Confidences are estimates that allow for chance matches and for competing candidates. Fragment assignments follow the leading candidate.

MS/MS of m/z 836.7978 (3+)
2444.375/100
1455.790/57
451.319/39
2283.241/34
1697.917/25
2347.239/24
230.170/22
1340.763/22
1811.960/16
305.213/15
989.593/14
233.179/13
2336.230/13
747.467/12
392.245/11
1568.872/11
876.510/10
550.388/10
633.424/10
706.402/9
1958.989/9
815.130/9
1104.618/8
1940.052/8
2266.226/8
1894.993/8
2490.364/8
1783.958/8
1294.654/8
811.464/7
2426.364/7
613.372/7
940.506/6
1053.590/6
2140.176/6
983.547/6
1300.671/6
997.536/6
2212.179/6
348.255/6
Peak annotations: 451.319 = y1+ +K[TMTpro] | 550.388 = y2+ +V | 811.464 = y4+ +NM[Oxidation] | 940.506 = y5+ +E | 1053.590 = y6+ +I | 392.245 = b1+ +[TMTpro]-S | 706.402 = b5+ | 613.372 = b7++ +SK[TMTpro] | 1340.763 = b8+ +D | 1455.790 = b9+ +D | 1568.872 = b10+ +I | 1697.917 = b11+ +E | 1811.960 = b12+ +N | 1958.989 = b13+ +M[Oxidation] | 633.424 = y3-CH4SO+ | 747.467 = y4-CH4SO+ | 876.510 = y5-CH4SO+ | 989.593 = y6-CH4SO+ | 1104.618 = y7-CH4SO+ | 1894.993 = b13-CH4SO+ | 1783.958 = a12+ | 305.213 = whole tag
Interpretation: [TMTpro]-SSGGLSK[TMTpro]DDIENM[Oxidation]VK[TMTpro]
Probability correct: 99%
Calculated mass: 2507.3723 Da
Precursor error: -0.3 ppm
Explained intensity: 53%
Protein: Stress-70 protein, mitochondrial (Hspa9, P38647)
Order taken from the database: S2-L5, S6-K7

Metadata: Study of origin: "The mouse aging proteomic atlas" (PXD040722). This one is from Mus musculus. Experimental condition: strain: C57BL/6J; genotype: wild type; mixed in run: ages 6, 15, 24 and 30 months. Protease for the digest: trypsin. The instrument in this experiment was Orbitrap Fusion Lumos.